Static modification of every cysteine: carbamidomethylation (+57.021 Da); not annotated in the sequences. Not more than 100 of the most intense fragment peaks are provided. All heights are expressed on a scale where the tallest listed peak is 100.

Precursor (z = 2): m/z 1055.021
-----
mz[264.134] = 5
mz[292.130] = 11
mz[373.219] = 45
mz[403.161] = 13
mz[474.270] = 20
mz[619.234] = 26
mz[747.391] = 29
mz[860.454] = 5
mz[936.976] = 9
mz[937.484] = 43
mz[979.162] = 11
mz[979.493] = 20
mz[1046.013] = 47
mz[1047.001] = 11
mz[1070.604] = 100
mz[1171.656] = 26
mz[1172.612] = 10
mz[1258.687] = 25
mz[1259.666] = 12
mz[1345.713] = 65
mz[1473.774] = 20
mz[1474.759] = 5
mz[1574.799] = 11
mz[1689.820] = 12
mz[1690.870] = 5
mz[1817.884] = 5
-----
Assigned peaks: [(264.134, "a2"), (292.130, "b2"), (373.219, "y3"), (403.161, "b3-NH3"), (474.270, "y4"), (619.234, "b5-NH3"), (747.391, "y6"), (860.454, "y7"), (1046.013, "p-H2O^2"), (1070.604, "y9"), (1171.656, "y10"), (1258.687, "y11"), (1345.713, "y12"), (1473.774, "y13"), (1574.799, "y14"), (1689.820, "y15"), (1817.884, "y16")]
Candidate: QYQDTQSSTPLLCLTPTR (0.99)
Theoretical neutral mass: 2108.0208 Da | Bond coverage: 12 of 17 | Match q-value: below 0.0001 | From protein: Aldolase/synthase (PP_1791, Q88LY5) | Protein positions: 504-521 | Protein's organism: Pseudomonas putida | Precursor neutral mass: 2108.027 Da | Residues whose order the peaks leave open: Q1-Y2, P10-L11, C13-L14, P16-R18

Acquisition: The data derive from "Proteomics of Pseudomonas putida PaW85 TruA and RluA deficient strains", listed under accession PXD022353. In terms of species, the sample is from Pseudomonas putida KT2440. Experimental condition: strain: PaW85 (KT2440 isogenic); material: whole cells; genotype: wild type; medium: M9 glucose + casamino acids; time: mid-log phase. Proteolysis was carried out with trypsin. The measurements were made on LTQ Orbitrap XL.